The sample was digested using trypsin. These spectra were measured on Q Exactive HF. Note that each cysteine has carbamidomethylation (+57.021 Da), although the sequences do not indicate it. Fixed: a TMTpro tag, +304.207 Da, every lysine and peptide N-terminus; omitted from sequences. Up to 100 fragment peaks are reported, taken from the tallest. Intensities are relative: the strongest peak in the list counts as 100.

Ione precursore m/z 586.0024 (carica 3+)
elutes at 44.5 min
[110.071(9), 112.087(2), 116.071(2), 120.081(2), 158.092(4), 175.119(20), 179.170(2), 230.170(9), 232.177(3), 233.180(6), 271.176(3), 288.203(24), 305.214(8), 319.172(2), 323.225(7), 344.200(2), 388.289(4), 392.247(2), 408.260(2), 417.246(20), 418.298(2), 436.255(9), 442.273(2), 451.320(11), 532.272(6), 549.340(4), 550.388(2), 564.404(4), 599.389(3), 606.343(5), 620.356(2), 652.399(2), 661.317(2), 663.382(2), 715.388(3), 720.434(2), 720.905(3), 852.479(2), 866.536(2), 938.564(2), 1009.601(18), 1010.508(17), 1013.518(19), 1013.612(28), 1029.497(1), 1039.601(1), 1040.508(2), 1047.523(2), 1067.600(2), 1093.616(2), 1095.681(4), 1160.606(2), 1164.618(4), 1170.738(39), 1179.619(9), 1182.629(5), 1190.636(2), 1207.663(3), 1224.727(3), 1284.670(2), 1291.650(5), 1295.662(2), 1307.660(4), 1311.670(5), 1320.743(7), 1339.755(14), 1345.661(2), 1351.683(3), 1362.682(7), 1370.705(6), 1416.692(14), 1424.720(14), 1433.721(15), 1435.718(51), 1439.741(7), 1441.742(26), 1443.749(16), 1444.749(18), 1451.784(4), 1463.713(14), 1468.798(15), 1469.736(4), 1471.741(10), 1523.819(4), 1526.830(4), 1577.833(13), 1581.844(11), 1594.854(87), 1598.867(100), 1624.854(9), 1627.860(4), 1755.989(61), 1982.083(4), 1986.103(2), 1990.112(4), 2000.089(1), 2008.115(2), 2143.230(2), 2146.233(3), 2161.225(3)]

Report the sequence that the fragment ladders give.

Precursor (3+) at m/z 586.0024: neutral mass 1754.985 Da.

y series (read from the C-terminus; start 19.018, water plus a proton):
y1 175.119: +156.101 = R
y2 288.203: +113.084 = L/I
y3 417.246: +129.043 = E
y4 532.272: +115.026 = D
y5 661.317: +129.045 = E
y6 1093.616: +432.299 = K(+304.21)
y7 1207.663: +114.047 = N
y8 1320.743: +113.080 = L/I
MH+ minus the last y ion: 435.25 = M with the terminal +304.21

b ladder as read from the N-terminus, with a proton (1.007) as the base:
b1 436.255: +435.248 = M with the terminal +304.21
b2 549.340: +113.085 = L/I
b3 663.382: +114.042 = N
b4 1095.681: +432.299 = K(+304.21)
b5 1224.727: +129.046 = E
b6 1339.755: +115.028 = D
b7 1468.798: +129.043 = E
How far from the last b ion to MH+ minus water? 269.18 = a gap, perhaps L/I + R

The peptide MINKEDELR is the match, with a theoretical mass of 1754.985 Da. Note that the steps do not separate L from I.

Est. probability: 0.99
Ions assigned:
175.119 → y1 +R
288.203 → y2 +L
417.246 → y3 +E
532.272 → y4 +D
661.317 → y5 +E
1093.616 → y6 +K
1207.663 → y7 +N
1320.743 → y8 +I
436.255 → b1 +M
549.340 → b2 +I
663.382 → b3 +N
1095.681 → b4 +K
1224.727 → b5 +E
1339.755 → b6 +D
1468.798 → b7 +E
158.092 → y1-NH3
271.176 → y2-NH3
1190.636 → y7-NH3
408.260 → a1
1755.989 → precursor
112.087 → imm R-NH3
305.214 → cleaved tag